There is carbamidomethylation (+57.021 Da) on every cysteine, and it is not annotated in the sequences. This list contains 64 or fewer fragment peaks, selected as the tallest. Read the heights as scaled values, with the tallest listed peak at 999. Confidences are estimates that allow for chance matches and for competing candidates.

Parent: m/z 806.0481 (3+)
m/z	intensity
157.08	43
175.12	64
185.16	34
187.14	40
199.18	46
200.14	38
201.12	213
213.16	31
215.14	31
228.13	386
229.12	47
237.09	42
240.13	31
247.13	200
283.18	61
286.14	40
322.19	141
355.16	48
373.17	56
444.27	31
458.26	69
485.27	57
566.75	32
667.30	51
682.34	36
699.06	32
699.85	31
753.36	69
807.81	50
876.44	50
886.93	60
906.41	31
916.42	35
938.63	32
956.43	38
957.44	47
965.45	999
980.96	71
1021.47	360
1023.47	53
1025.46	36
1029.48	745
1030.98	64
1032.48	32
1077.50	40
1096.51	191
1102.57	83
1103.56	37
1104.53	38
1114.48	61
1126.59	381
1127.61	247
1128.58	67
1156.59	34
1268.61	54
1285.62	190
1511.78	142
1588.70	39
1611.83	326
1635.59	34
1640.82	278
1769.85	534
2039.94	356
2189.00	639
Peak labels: y1+ at 175.12, y2+ at 322.19, y5+ at 667.30, y10+ at 1285.62, y11++ at 699.85, y12+ at 1511.78, y13+ at 1640.82, y14+ at 1769.85, y15++ at 965.45, y16++ at 1029.48, y17+ at 2189.00, b3+ at 228.13, y14-H2O++ at 876.44, y16-H2O+ at 2039.94, b10-NH3+ at 1114.48, a3+ at 200.14
Top hit: GGLMQCEELIAYLRDESEFR, probability 0.99
Formula: C103H162N28O35S2 | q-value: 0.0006 | Protein match: Integrin alpha-V (ITGAV, P06756) | Residues: 560-579

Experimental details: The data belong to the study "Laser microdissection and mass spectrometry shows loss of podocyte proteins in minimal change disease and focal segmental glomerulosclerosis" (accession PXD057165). Species: Homo sapiens. Protease for the digest: trypsin. Instrument = Q Exactive.